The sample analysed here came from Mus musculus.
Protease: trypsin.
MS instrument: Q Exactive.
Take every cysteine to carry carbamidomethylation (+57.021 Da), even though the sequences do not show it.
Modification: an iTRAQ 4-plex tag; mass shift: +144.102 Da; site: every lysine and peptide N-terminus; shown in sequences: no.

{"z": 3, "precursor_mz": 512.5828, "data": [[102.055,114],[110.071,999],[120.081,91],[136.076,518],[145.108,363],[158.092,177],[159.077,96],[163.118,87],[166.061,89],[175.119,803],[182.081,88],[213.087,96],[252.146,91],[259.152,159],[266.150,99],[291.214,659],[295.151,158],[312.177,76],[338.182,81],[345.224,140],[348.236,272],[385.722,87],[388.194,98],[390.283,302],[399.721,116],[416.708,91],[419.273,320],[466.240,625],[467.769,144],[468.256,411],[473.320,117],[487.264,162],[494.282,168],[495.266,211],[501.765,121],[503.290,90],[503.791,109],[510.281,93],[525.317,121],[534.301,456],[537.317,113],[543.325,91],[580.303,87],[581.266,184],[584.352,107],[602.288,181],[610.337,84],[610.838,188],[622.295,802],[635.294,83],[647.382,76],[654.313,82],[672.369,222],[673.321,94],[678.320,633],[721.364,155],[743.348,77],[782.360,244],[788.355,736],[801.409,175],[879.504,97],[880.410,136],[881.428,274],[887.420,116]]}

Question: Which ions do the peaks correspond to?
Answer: y1 +R 175.119; y4 +YGA 466.240; y5 +D 581.266; y6 +P 678.320; b1 +N 259.152; b4 +FTD 622.295; b5 +V 721.364; y1-17 158.092; H immonium 110.071; F immonium 120.081; Y immonium 136.076; cleaved tag 145.108

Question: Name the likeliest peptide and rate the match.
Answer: NFTDVHPDYGAR
Chance of being right: 99%

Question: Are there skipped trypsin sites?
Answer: No missed cleavages.

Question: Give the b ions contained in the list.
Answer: b1, b4 and b5.

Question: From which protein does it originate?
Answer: Catalase (Cat, P24270), residues 481 to 492.

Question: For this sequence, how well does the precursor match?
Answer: theoretical_mz=512.5835; error=-1.3 ppm.